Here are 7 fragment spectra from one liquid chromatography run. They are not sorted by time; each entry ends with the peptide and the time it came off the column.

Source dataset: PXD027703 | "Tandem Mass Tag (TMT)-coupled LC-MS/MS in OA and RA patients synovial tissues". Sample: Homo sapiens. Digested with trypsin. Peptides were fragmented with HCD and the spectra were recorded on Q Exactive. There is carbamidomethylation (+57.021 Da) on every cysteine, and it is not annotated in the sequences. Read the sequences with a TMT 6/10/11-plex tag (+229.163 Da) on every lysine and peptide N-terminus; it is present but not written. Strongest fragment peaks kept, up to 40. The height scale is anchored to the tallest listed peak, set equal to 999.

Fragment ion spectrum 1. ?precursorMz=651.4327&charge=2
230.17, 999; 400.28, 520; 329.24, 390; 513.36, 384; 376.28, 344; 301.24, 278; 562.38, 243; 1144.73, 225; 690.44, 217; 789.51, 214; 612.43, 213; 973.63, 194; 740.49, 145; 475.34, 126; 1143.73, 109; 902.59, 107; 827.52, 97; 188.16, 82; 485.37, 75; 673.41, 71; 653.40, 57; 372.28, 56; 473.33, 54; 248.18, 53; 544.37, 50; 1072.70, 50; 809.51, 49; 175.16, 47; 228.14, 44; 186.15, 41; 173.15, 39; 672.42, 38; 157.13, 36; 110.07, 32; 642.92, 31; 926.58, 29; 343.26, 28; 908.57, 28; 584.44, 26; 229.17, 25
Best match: VAIVQSVK (confident, 99%)
Peak annotations: 228.14 -> internal-VQ | 230.17 -> tag ion | 301.24 -> a_1 | 329.24 -> b_1 | 372.28 -> a_2 | 376.28 -> y_1 | 400.28 -> b_2 | 475.34 -> y_2 | 485.37 -> a_3 | 513.36 -> b_3 | 544.37 -> y_3-H2O | 562.38 -> y_3 | 584.44 -> a_4 | 612.43 -> b_4 | 642.92 -> prec-NH3 2+ | 672.42 -> y_4-H2O | 673.41 -> y_4-NH3 | 690.44 -> y_4 | 740.49 -> b_5 | 789.51 -> y_5 | 809.51 -> b_6-H2O | 827.52 -> b_6 | 902.59 -> y_6 | 908.57 -> b_7-H2O | 926.58 -> b_7 | 973.63 -> y_7
RT: 26.6 min

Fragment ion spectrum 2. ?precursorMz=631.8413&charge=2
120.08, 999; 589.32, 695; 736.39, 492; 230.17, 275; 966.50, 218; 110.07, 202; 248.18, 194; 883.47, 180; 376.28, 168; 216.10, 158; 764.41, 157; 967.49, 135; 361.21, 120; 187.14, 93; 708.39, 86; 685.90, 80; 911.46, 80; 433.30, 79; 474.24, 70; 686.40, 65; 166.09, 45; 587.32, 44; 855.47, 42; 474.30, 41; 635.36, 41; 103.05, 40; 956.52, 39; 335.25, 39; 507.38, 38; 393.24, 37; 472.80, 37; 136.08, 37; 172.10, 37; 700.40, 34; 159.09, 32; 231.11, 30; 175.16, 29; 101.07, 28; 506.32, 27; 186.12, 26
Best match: MLDFFTIF (confident, 99%)
Peak annotations: 120.08 -> immonium F | 166.09 -> y_1 | 230.17 -> tag ion | 361.21 -> b_1 | 474.30 -> b_2 | 589.32 -> b_3 | 736.39 -> b_4 | 855.47 -> a_5 | 883.47 -> b_5 | 966.50 -> b_6-H2O
RT: 57.9 min

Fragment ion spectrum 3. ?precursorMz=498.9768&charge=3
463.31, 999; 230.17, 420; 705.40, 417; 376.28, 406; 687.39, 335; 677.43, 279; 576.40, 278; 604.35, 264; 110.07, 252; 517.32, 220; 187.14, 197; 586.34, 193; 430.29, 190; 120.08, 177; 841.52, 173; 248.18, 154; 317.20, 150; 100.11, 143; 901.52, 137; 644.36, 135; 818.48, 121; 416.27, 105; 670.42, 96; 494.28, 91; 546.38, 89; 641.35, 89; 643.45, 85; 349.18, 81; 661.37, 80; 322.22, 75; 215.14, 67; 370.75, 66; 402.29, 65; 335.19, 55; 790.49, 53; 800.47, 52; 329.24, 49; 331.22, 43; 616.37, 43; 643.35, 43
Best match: SLSSTLTLSK (confident, 99%)
Peak annotations: 187.14 -> internal-TL-CO | 215.14 -> internal-TL | 230.17 -> tag ion | 317.20 -> b_1 | 376.28 -> y_1 | 402.29 -> a_2 | 430.29 -> b_2 | 463.31 -> y_2 | 517.32 -> b_3 | 576.40 -> y_3 | 586.34 -> b_4-H2O | 604.35 -> b_4 | 687.39 -> b_5-H2O | 705.40 -> b_5 | 790.49 -> a_6 | 800.47 -> b_6-H2O | 818.48 -> b_6 | 901.52 -> b_7-H2O
RT: 32.2 min

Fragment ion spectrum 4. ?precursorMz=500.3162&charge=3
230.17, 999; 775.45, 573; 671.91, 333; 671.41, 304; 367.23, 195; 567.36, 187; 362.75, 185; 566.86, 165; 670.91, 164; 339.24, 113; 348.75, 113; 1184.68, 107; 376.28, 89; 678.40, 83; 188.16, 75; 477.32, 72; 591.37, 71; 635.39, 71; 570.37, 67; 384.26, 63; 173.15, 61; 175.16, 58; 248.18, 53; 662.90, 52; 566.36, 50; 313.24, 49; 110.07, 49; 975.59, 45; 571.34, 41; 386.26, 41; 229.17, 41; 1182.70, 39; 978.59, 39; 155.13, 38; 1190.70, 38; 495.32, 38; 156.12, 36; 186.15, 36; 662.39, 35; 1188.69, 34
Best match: HKPSNTK (confident, 99%)
Peak annotations: 110.07 -> immonium H | 230.17 -> tag ion | 339.24 -> a_1 | 362.75 -> b_2 2+ | 367.23 -> b_1 | 376.28 -> y_1 | 477.32 -> y_2 | 566.86 -> y_6 2+ | 567.36 -> y_6 2+ iso1 | 591.37 -> y_3 | 678.40 -> y_4 | 775.45 -> y_5
RT: 12.1 min

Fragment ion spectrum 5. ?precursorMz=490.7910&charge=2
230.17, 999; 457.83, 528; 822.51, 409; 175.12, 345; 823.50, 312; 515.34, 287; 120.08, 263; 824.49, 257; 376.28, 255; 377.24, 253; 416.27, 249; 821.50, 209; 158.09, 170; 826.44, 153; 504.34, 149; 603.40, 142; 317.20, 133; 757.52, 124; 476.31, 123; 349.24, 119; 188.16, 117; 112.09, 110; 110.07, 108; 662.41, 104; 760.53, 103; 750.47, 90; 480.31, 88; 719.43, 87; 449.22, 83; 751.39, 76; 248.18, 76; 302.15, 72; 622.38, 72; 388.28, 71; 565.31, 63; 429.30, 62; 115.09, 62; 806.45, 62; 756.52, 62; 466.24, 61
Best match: SVVFGSR (confident, 99%)
Peak annotations: 112.09 -> immonium R-NH3 | 120.08 -> immonium F | 158.09 -> y_1-NH3 | 175.12 -> y_1 | 230.17 -> tag ion | 302.15 -> y_3-NH3 | 317.20 -> b_1 | 388.28 -> a_2 | 416.27 -> b_2 | 449.22 -> y_4-NH3 | 466.24 -> y_4 | 515.34 -> b_3 | 565.31 -> y_5 | 662.41 -> b_4 | 719.43 -> b_5
RT: 18.7 min

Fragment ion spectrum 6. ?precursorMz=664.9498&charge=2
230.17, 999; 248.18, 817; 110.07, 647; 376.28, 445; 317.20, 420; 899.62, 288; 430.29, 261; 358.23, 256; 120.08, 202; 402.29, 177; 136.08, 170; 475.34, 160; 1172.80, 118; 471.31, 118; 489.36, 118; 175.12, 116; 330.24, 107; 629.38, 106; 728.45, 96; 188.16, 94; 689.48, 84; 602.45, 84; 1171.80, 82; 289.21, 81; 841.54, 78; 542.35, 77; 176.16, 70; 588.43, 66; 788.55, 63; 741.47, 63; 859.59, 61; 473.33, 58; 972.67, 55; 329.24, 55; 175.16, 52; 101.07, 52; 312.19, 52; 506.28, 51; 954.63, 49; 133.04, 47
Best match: SIPLTIVK (confident, 99%)
Peak annotations: 230.17 -> tag ion | 289.21 -> a_1 | 312.19 -> internal-PLT | 317.20 -> b_1 | 376.28 -> y_1 | 402.29 -> a_2 | 430.29 -> b_2 | 475.34 -> y_2 | 588.43 -> y_3 | 689.48 -> y_4 | 741.47 -> b_5 | 899.62 -> y_6
RT: 35.6 min

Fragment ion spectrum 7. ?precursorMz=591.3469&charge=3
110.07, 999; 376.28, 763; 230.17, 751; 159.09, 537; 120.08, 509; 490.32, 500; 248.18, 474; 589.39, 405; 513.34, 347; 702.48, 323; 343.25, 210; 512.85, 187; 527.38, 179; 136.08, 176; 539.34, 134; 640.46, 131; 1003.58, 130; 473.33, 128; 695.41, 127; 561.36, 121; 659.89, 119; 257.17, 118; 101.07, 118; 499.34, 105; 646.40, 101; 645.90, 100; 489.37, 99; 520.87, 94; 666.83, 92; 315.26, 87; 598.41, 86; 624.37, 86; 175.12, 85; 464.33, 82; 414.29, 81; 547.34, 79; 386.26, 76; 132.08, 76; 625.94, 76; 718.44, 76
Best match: LFVLWDQQHK (confident, 99%)
Peak annotations: 101.07 -> immonium Q | 110.07 -> immonium H | 120.08 -> immonium F | 159.09 -> immonium W | 230.17 -> tag ion | 257.17 -> y_2 2+ | 315.26 -> a_1 | 343.25 -> b_1 | 376.28 -> y_1 | 490.32 -> b_2 | 513.34 -> y_2 | 589.39 -> b_3 | 624.37 -> y_3-NH3 | 702.48 -> b_4 | 1003.58 -> b_6
RT: 44.4 min